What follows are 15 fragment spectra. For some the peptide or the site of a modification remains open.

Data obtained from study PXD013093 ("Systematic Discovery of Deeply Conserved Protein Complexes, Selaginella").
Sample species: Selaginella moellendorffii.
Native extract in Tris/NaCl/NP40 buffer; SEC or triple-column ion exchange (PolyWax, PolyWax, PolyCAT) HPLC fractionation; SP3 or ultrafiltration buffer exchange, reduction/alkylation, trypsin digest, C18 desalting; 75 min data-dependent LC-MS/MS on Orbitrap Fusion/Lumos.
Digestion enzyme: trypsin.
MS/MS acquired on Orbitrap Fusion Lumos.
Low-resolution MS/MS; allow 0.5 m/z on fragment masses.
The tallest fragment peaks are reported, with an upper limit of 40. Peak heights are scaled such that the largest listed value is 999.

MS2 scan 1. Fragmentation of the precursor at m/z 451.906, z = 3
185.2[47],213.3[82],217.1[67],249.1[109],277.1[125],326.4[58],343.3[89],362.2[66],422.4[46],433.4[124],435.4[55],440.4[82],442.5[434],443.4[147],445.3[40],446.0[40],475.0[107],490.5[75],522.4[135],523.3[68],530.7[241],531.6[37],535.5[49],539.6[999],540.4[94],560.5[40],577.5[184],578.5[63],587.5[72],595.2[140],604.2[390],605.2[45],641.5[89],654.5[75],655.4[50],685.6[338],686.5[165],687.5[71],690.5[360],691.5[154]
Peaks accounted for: 422.4 [y(3)], 535.5 [y(4)], 475.0 [y(8)(2+)], 539.6 [y(9)(2+)], 277.1 [b(2)], 249.1 [a(2)], 604.2 [y(10)(2+) or b(10)(2+)]
Possible peptides:
  FEELNADLFKK (prob. 95%)
Chemical formula: C63H96N14O19
Matched intensity: 32%
Measured neutral mass: 1352.696 Da

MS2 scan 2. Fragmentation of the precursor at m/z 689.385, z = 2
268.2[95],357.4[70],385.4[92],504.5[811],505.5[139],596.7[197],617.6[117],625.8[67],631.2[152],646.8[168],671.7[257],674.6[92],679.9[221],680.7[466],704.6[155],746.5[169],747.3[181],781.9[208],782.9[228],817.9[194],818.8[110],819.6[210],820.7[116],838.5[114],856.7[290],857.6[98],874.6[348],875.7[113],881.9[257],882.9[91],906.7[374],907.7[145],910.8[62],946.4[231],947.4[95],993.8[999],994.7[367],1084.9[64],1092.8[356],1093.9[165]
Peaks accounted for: 504.5 [y(4)], 617.6 [y(5)], 704.6 [y(6)], 819.6 [y(7)], 906.7 [y(8)], 993.8 [y(9)], 1092.8 [y(10)], 596.7 [y(11)(2+)], 385.4 [b(4)], 674.6 [b(7)], 874.6 [b(9)], 1084.9 [b(11)], 631.2 [y(12)-H2O(2+)], 856.7 [b(9)-H2O], 357.4 [a(4)], 680.7 [precursor-H2O(2+)], 505.5 [y(4) 13C], 820.7 [y(7) 13C], 857.6 [b(9)-H2O 13C], 875.7 [b(9) 13C], 907.7 [y(8) 13C], 994.7 [y(9) 13C], 1093.9 [y(10) 13C]
Possible peptides:
  VSVVSSDSLPIFK (prob. 99%)
Chemical formula: C63H104N14O20
Matched intensity: 68%
Measured neutral mass: 1376.755 Da

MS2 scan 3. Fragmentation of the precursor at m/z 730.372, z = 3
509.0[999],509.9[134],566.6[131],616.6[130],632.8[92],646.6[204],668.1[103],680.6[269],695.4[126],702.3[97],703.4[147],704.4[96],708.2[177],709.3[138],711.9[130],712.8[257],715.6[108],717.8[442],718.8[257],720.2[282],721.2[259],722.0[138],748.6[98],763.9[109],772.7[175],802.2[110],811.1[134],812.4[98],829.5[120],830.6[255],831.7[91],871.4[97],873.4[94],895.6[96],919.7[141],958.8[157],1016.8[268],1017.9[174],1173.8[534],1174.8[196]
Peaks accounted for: 919.7 [y(9)], 1016.8 [y(10)], 509.0 [y(10)(2+)], 616.6 [y(12)(2+)], 680.6 [y(13)(2+)], 772.7 [y(15)(2+)], 646.6 [b(7)], 830.6 [b(9)], 958.8 [b(10)], 1173.8 [b(12)], 748.6 [y(7)-NH3], 831.7 [b(9) 13C], 1017.9 [y(10) 13C], 1174.8 [b(12) 13C]
Possible peptides:
  GGGPTYLAIQSQPPGSVM(+15.99)GSLR (prob. 90%)
Chemical formula: C94H153N27O31S
Matched intensity: 48%
Measured neutral mass: 2188.094 Da

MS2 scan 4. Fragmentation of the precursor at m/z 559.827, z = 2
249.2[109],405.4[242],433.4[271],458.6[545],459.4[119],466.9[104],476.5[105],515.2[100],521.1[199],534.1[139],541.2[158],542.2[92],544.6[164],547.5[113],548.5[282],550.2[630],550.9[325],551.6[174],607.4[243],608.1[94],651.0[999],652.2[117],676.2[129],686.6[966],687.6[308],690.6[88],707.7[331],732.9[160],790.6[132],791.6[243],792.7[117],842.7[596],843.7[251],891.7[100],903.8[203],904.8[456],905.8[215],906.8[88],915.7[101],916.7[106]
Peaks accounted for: 476.5 [y(4)], 686.6 [y(6)], 842.7 [y(8)], 433.4 [b(4)], 249.2 [a(2)], 405.4 [a(4)], 550.9 [precursor-H2O(2+)], 687.6 [y(6) 13C], 843.7 [y(8) 13C]
Possible peptides:
  LYGVPLTDLK (prob. 90%)
Chemical formula: C53H87N11O15
Matched intensity: 32%
Measured neutral mass: 1117.639 Da

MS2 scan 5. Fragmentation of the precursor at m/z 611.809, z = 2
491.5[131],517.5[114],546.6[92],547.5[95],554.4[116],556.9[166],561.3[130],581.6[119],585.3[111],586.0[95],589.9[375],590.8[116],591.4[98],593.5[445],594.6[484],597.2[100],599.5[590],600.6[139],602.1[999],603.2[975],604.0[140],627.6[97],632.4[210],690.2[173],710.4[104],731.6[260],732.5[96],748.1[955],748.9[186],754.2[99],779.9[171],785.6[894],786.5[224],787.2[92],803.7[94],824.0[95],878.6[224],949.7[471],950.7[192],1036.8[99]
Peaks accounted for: 517.5 [y(5)], 632.4 [y(6)], 731.6 [y(7)], 878.6 [y(8)], 949.7 [y(9)], 1036.8 [y(10)], 591.4 [b(5)], 732.5 [y(7) 13C], 950.7 [y(9) 13C]
Possible peptides:
  WSAFVDDGVVK (prob. 99%)
Chemical formula: C57H83N13O17
Matched intensity: 17%
Measured neutral mass: 1221.603 Da

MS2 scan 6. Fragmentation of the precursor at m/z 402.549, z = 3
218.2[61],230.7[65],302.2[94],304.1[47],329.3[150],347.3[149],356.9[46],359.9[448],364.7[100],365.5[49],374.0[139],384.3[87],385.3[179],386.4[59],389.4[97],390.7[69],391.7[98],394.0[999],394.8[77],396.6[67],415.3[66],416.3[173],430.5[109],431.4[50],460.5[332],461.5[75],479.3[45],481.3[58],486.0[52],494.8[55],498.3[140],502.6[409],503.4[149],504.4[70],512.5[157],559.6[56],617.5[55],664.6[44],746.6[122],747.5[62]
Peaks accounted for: 218.2 [y(2)], 347.3 [y(3)], 460.5 [y(4)], 664.6 [y(6)], 746.6 [b(7)], 430.5 [b(8)(2+)], 329.3 [y(3)-H2O], 364.7 [b(7)-H2O(2+)], 374.0 [b(7)(2+) or y(10)(3+)], 461.5 [y(4) 13C], 747.5 [b(7) 13C]
Possible peptides:
  SLHGFGFIEAK (prob. 99%)
Chemical formula: C57H84N14O15
Matched intensity: 25%
Measured neutral mass: 1204.625 Da

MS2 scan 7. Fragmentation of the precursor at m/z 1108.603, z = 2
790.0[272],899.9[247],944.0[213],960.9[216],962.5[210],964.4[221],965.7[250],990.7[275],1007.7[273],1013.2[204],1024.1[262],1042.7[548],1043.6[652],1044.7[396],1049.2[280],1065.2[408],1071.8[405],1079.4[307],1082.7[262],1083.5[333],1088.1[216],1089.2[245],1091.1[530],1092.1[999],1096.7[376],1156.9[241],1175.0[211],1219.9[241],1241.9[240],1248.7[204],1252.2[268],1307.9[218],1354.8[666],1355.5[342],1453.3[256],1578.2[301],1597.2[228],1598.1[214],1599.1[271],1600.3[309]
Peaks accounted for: 1042.7 [y(10)], 1355.5 [y(13)]
Possible peptides:
  IM(+15.99)LFVSGPVTIGPGIVVETDR (prob. 90%)
Chemical formula: C100H166N24O30S
Matched intensity: 7%
Measured neutral mass: 2215.191 Da

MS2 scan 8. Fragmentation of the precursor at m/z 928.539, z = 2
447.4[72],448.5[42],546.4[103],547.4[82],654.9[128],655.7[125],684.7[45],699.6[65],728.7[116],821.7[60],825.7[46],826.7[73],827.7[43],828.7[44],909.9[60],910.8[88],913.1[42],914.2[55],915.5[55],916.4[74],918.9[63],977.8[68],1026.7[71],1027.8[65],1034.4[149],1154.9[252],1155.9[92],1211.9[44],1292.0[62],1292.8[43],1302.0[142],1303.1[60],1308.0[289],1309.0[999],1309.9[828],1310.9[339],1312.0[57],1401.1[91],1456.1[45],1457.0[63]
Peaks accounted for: 1154.9 [y(10)], 1302.0 [y(11)], 1401.1 [y(12)], 821.7 [y(15)(2+)], 684.7 [b(7)-H2O], 1309.0 [b(13)-H2O], 1155.9 [y(10) 13C], 1303.1 [y(11) 13C], 1309.9 [b(13)-H2O 13C]
Possible peptides:
  TIAAVVFPIAETLNQIR (prob. 90%)
Chemical formula: C85H142N22O24
Matched intensity: 49%
Measured neutral mass: 1855.063 Da

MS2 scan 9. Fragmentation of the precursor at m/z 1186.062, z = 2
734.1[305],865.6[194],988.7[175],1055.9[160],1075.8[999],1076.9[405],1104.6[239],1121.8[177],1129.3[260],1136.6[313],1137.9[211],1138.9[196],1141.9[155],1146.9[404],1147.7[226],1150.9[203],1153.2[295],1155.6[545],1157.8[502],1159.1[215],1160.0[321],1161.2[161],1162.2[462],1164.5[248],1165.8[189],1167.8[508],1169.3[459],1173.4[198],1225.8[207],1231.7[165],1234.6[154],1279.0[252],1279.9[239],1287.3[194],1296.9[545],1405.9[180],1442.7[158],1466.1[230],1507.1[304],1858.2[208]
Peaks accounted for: 865.6 [y(9)], 1075.8 [y(11)], 1146.9 [y(12)], 1858.2 [y(20)], 1225.8 [b(13)], 1296.9 [b(14)], 1507.1 [b(16)], 1279.0 [b(14)-H2O], 1076.9 [y(11) 13C]
Possible peptides:
  ETIGLGGPGNNTNAPLSGSGNNTTQ (prob. 60%)
Measured neutral mass: 2370.109 Da

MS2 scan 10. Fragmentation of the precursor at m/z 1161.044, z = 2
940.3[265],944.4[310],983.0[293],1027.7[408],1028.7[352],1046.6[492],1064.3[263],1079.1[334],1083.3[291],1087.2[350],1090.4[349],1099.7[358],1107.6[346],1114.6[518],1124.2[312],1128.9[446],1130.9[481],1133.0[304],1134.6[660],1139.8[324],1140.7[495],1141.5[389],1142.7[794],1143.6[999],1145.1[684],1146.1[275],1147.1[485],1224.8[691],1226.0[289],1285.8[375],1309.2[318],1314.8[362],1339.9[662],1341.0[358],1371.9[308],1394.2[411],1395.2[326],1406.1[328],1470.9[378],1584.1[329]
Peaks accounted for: 1224.8 [y(10)], 1339.9 [y(11)], 1584.1 [y(13)], 1470.9 [y(12) or b(13)], 1226.0 [y(10) 13C], 1341.0 [y(11) 13C]
Possible peptides:
  NPDLANLLMDPEFATEM(+15.99)VER (prob. 60%)
Measured neutral mass: 2320.073 Da

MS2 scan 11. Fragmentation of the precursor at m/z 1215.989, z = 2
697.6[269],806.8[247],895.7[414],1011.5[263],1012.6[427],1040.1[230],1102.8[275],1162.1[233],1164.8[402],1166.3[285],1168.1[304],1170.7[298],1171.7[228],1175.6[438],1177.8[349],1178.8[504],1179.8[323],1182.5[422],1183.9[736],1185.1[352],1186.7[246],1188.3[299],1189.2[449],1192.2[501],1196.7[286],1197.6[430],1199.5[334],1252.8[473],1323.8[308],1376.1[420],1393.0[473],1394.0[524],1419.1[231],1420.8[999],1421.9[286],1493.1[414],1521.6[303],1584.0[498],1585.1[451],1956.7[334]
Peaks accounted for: 1252.8 [y(11)], 1323.8 [y(12)], 1420.8 [y(13)], 1584.0 [y(14)], 1011.5 [b(10)], 1421.9 [y(13) 13C], 1585.1 [y(14) 13C]
Possible peptides:
  AASSDSAEEYPAPVDDGYDDDNK (prob. 60%)
Measured neutral mass: 2429.963 Da

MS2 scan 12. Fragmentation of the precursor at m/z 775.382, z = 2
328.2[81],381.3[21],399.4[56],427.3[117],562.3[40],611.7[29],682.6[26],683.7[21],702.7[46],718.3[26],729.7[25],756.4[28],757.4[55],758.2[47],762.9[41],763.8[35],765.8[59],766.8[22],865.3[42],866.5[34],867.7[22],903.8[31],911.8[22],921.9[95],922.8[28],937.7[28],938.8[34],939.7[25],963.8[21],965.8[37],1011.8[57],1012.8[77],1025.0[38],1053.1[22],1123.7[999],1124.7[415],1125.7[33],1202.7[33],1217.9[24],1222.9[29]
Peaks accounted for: 1123.7 [y(10)], 562.3 [y(10)(2+)], 328.2 [b(3)], 427.3 [b(4)], 1202.7 [b(11)], 399.4 [a(4)], 1124.7 [y(10) 13C]
Possible peptides:
  VDLVPDFEMGVSNK (prob. 90%)
Chemical formula: C68H108N16O23S
Matched intensity: 60%
Measured neutral mass: 1548.749 Da

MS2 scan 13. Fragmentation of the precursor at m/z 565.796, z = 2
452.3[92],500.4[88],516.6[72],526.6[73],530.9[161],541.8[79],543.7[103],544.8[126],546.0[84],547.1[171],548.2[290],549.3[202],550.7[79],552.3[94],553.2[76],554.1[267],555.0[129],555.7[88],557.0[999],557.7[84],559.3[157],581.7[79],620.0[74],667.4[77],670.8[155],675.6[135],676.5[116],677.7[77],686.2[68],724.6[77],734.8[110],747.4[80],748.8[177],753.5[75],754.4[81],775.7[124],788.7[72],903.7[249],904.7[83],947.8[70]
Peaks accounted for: 775.7 [y(6)], 903.7 [y(7)], 667.4 [b(6)-H2O], 557.0 [precursor-H2O(2+)], 904.7 [y(7) 13C]
Possible peptides:
  LNQVDDIWK (prob. 90%)
Chemical formula: C51H79N13O16
Matched intensity: 28%
Measured neutral mass: 1129.577 Da

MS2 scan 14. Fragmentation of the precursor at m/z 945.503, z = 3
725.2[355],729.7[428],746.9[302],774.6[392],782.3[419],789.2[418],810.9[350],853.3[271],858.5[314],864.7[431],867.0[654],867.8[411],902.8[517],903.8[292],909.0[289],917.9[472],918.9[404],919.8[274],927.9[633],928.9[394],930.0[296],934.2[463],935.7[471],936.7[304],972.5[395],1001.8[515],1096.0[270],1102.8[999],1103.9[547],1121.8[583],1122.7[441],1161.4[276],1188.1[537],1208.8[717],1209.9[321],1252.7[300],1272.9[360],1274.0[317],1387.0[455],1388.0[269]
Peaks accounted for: 774.6 [y(7)], 902.8 [y(8)], 1001.8 [y(9)], 1102.8 [y(10)], 1272.9 [y(12)], 1387.0 [y(13)], 729.7 [b(7)], 725.2 [b(13)(2+)], 782.3 [b(14)(2+)], 810.9 [b(15)(2+)], 917.9 [b(17)(2+)], 1096.0 [b(20)(2+)], 1188.1 [b(22)(2+)], 909.0 [b(17)-H2O(2+)], 903.8 [y(8) 13C], 1103.9 [y(10) 13C], 1274.0 [y(12) 13C], 1388.0 [y(13) 13C]
Possible peptides:
  ATALKDEHILDQLNGLTVQEALEANK (prob. 90%)
Chemical formula: C122H204N34O43
Matched intensity: 46%
Measured neutral mass: 2833.487 Da

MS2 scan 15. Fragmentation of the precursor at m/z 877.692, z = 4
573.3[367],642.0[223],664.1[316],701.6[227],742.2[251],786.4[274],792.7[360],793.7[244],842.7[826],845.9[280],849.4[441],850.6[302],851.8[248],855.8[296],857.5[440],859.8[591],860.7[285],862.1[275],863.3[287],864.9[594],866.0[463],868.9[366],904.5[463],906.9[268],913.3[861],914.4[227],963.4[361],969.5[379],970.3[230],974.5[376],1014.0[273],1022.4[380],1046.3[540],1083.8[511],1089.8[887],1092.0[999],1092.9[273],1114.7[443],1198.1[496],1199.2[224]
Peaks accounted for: 573.3 [y(6)], 701.6 [y(8)], 859.8 [y(10)], 1114.7 [y(13)], 664.1 [y(15)(2+)], 742.2 [y(16)(2+)], 792.7 [y(17)(2+)], 849.4 [y(18)(2+)], 913.3 [y(19)(2+)], 969.5 [y(20)(2+)], 974.5 [y(30)(3+)], 642.0 [b(12)(2+)], 786.4 [b(15)(2+)], 906.9 [b(17)(2+)], 963.4 [b(18)(2+)], 1014.0 [b(19)(2+)], 1092.0 [b(20)(2+)], 842.7 [b(16)(2+) or y(26)(3+)], 860.7 [y(10) 13C]
Possible peptides:
  LEESEAARPEVASSNIQITRPDPGTGTGAGAAAQR (prob. 90%)
Chemical formula: C144H239N47O55
Matched intensity: 50%
Measured neutral mass: 3506.739 Da